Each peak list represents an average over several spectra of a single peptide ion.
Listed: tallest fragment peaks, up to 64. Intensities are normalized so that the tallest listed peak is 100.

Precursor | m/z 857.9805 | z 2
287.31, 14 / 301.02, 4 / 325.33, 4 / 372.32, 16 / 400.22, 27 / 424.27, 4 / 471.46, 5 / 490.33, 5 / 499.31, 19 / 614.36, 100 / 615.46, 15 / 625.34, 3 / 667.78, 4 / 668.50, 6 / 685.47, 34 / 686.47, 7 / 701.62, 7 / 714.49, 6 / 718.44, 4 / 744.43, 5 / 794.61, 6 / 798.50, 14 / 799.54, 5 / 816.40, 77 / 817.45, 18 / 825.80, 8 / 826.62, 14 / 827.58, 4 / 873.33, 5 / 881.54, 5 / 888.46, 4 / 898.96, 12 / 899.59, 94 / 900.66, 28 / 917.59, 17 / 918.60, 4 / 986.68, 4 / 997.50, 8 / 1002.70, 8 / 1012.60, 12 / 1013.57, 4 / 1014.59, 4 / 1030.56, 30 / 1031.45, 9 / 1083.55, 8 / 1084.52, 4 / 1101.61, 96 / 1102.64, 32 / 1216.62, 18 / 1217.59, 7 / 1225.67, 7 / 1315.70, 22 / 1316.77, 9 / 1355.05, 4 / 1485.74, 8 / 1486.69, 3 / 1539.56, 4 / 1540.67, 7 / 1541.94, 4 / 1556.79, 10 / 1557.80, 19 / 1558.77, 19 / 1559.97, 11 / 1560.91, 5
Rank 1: (tmt)-GIVDSDTLPLNVSR, probability 99%
Formula: C71[13C]4H128N19[15N]O25
Matched peaks: b1 (287.31), a2 (372.32), b2 (400.22), a3 (471.46), b3 (499.31), b4 (614.36), b4+i (615.46), y6-NH3 (668.50), y6 (685.47), y6+i (686.47), y7 (798.50), y7+i (799.54), b6 (816.40), b6+i (817.45), y8-H2O (881.54), y8 (899.59), y8+i (900.66), b7 (917.59), b7+i (918.60), y9-NH3 (997.50), b8-H2O (1012.60), y9 (1014.59), b8 (1030.56), b8+i (1031.45), y10-H2O (1083.55), y10 (1101.61), y10+i (1102.64), y11 (1216.62), y11+i (1217.59), y12 (1315.70), y12+i (1316.77)

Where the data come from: The origin of the sample is Zea mays. The method of fragmentation was CID. MS2 resolution: low (0.5 m/z tolerance).